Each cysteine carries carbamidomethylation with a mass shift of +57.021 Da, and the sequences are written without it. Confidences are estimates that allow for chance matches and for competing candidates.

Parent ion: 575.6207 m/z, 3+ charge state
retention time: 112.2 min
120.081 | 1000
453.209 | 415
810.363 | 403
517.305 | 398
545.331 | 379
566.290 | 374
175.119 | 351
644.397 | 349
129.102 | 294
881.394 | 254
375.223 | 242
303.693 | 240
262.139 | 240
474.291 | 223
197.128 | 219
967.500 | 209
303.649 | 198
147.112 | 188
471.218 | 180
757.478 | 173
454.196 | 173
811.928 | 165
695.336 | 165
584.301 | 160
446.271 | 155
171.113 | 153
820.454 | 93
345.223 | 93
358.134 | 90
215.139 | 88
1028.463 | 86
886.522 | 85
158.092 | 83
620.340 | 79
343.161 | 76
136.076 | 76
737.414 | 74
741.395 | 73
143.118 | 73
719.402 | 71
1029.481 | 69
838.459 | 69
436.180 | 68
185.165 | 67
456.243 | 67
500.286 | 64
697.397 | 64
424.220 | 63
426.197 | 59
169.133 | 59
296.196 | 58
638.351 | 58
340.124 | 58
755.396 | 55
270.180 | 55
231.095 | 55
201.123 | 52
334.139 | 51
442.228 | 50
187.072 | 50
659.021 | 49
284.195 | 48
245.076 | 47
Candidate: QNDLIIFADEIYDR, confident
Mods: none
Formula: C77H117N19O26
Theoretical neutral mass: 1723.8417 Da
Mass error: -0.8 ppm
Explained intensity: 44%
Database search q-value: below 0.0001
Observed mass: 1723.840 Da
Fragment annotation:
120.08	imm(F)
136.08	imm(Y)
158.09	y1-NH3
175.12	y1
187.07	int AD
245.08	int DE
334.14	int FAD
340.12	b3-H2O
343.16	int NDL
358.13	b3
436.18	y3-NH3
453.21	y3
454.20	b4-NH3
456.24	int NDLI
471.22	b4
566.29	y4
584.30	b5
695.34	y5
697.40	b6
810.36	y6
881.39	y7
1028.46	y8
Apparently also in the isolation window: VPVPTGSVTELVAVLDK, charge 3, m/z 575.33; its peaks: y1 147.11, b2 197.13, y2 262.14, b3 296.20, y3 375.22, y4 474.29, y5 545.33, b7 638.35, y6 644.40, b8 737.41, y7 757.48, b9 838.46, y8 886.52

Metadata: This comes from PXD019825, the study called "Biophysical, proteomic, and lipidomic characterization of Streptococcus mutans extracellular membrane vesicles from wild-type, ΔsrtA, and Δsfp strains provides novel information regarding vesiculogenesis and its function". The sample derives from Streptococcus mutans serotype C. The sample: material: cytoplasmic membrane; medium: Terleckyj defined medium; genotype: wild type. The digestion used trypsin. MS used: Q Exactive HF.